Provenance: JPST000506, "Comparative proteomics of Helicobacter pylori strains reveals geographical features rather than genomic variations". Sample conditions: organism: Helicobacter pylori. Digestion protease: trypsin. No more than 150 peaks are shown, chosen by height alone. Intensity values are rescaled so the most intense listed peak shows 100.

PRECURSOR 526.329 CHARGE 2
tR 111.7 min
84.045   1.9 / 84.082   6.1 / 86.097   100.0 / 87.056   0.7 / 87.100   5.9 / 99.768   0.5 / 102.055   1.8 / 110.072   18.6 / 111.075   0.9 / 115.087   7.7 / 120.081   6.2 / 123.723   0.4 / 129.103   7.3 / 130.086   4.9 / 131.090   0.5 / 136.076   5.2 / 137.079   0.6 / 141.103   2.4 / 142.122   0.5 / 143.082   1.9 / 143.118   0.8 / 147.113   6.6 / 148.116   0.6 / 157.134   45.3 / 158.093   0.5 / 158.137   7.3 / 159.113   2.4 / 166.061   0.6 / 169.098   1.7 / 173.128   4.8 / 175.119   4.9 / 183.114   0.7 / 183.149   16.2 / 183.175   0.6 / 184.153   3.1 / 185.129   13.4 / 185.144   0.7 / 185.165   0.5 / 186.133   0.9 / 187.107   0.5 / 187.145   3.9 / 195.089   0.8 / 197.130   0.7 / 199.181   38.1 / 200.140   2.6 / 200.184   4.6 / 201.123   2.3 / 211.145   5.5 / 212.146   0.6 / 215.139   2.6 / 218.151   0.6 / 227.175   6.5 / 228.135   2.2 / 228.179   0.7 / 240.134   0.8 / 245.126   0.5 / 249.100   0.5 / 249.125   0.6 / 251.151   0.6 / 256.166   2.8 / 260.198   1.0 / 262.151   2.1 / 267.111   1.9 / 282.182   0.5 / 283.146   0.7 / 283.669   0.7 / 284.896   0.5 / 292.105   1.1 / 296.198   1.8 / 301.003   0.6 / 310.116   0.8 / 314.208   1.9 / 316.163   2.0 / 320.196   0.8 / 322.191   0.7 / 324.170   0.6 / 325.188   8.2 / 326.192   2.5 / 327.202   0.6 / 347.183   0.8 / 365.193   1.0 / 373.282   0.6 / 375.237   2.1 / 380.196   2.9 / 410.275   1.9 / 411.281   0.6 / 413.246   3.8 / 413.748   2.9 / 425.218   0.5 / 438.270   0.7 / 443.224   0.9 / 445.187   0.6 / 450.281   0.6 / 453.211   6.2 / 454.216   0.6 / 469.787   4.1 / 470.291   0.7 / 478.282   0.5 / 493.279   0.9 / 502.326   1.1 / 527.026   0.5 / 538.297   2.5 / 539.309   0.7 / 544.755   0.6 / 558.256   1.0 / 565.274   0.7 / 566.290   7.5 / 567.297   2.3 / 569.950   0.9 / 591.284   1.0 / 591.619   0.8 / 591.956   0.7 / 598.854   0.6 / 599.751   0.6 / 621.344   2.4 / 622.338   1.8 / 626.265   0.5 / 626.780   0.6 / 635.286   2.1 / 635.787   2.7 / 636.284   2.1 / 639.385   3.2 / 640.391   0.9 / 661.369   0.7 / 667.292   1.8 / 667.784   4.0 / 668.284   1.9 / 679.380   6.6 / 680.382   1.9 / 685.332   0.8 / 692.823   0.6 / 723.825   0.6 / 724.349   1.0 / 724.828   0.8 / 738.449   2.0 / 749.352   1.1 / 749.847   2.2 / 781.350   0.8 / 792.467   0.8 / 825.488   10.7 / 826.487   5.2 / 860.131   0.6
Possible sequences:
  IISVHELIK 99%
Mods: none | Elemental formula: C49H86N12O13 | Monoisotopic mass: 1050.6437 Da | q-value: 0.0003 | Measured neutral mass: 1050.643 Da
Fragment annotation:
147.113 → y1
260.198 → y2
373.282 → y3
502.326 → y4
639.385 → y5
320.196 → y5(2+)
738.449 → y6
825.488 → y7
413.246 → y7(2+)
469.787 → y8(2+)
227.175 → b2
314.208 → b3
679.380 → b6
792.467 → b7
129.103 → y1-H2O
130.086 → y1-NH3
296.198 → b3-H2O
661.369 → b6-H2O
199.181 → a2
159.113 → internal SV-CO
169.098 → internal SV-H2O
173.128 → internal IS-CO
183.114 → internal IS-H2O
187.107 → internal SV
201.123 → internal IS
249.100 → internal HE-H2O
267.111 → internal HE
324.170 → internal SVH
380.196 → internal HEL
453.211 → internal SVHE
493.279 → internal HELI
84.045 → Imm-E-H2O
84.082 → Imm-K-NH3
86.097 → Imm-L/I
102.055 → Imm-E
110.072 → Imm-H
87.100 → Imm-L/I iso1
111.075 → Imm-H iso1
131.090 → y1-NH3 iso1
148.116 → y1 iso1
200.184 → a2 iso1
228.179 → b2 iso1
413.748 → y7(2+) iso1
454.216 → internal SVHE iso1
470.291 → y8(2+) iso1
640.391 → y5 iso1
680.382 → b6 iso1
826.487 → y7 iso1
Further peaks fit a co-eluting peptide: ALAAPLNIHGDHSDM[Oxidation]YLSR [z=4] - y1 175.119, b2 185.129, b3 256.166, y2 262.151, b4 327.202, y3 375.237, y4 538.297, y5 685.332